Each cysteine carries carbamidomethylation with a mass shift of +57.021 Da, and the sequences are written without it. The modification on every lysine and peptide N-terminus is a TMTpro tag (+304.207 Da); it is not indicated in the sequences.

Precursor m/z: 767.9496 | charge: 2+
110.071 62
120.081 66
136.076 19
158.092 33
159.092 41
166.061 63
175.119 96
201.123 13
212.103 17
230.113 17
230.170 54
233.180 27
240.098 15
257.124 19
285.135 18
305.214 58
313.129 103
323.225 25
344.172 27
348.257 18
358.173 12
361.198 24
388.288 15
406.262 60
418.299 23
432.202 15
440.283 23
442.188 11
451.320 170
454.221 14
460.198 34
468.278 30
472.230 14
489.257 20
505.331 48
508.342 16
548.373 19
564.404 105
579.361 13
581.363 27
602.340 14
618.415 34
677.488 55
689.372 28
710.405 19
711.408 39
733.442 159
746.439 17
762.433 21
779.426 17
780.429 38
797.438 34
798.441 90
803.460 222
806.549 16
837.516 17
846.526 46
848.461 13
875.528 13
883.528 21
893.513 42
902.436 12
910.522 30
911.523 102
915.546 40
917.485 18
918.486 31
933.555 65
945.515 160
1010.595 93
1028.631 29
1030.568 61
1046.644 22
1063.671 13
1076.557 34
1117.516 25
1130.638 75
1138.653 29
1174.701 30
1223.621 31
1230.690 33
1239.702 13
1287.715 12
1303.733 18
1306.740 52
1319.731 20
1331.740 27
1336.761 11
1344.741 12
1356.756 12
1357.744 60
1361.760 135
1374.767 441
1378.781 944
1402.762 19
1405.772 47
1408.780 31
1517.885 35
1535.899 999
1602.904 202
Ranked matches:
1. TVLDLSLQWR	90%
Mods: only the fixed ones; Mass error: +0.4 ppm; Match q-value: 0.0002; From protein: Tether containing UBX domain for GLUT4 (Aspscr1, A6HLH6); Residues: 57-66; Stretches of unproven order: none
Labelled peaks: y1-NH3 158.092; immonium W 159.092; y1 175.119; intact tag 305.214; y2-NH3 344.172; y2 361.198; b1 406.262; y3-NH3 472.230; y3 489.257; b2 505.331; y4 602.340; b3 618.415; y5 689.372; b4 733.442; b5 846.526; b6-H2O 915.546; y7 917.485; b6 933.555; b7-H2O 1028.631; y8 1030.568; b7 1046.644; b8 1174.701
Probable co-eluting peptide: YLESLVQTQQQLIK [z=3] - y1 451.320; y2 564.404; b2 581.363; y3 677.488; b3 710.405; b4 797.438; b5 910.522

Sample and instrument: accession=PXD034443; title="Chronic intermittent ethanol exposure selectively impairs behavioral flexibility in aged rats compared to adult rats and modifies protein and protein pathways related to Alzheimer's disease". Derived from Rattus norvegicus. Conditions of this sample: material: hippocampus; time: young adult (8 weeks old at start); tmt mix: ethanol gavage and water gavage rats; fraction: 14. Cleaved with trypsin. The peptides were measured on Q Exactive HF.